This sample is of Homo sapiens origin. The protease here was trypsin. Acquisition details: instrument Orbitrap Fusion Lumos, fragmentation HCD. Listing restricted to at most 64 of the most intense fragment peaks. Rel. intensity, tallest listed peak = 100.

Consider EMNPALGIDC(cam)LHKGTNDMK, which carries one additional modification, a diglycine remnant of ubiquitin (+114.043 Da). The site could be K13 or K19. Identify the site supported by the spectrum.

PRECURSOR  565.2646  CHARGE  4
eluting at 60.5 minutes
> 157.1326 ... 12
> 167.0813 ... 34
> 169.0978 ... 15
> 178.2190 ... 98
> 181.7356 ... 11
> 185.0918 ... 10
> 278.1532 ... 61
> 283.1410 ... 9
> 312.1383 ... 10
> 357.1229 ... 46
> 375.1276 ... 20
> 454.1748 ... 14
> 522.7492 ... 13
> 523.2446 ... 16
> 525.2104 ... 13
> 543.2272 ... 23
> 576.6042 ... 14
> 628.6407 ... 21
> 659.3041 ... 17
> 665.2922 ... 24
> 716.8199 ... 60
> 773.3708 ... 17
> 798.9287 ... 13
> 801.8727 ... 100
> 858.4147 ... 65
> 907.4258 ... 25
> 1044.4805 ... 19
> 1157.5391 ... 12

Supporting ion data: y_2 at 278.1532 and y_6 at 665.2922. Fit: K13, not K19. The site turns out to be K13: EMNPALGIDC(cam)LHK(gg)GTNDMK.

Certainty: almost certain
Assigned peaks: 169.0978 [internal PA] | 278.1532 [y_2] | 283.1410 [internal NPA] | 357.1229 [b_3-H2O] | 375.1276 [b_3] | 454.1748 [b_4-H2O] | 522.7492 [y_8 2+] | 525.2104 [b_5-H2O] | 543.2272 [b_5] | 628.6407 [y_16 3+] | 659.3041 [y_10 2+] | 665.2922 [y_6] | 716.8199 [y_11 2+] | 773.3708 [y_12 2+] | 801.8727 [y_13 2+] | 858.4147 [y_14 2+] | 907.4258 [y_7] | 1044.4805 [y_8]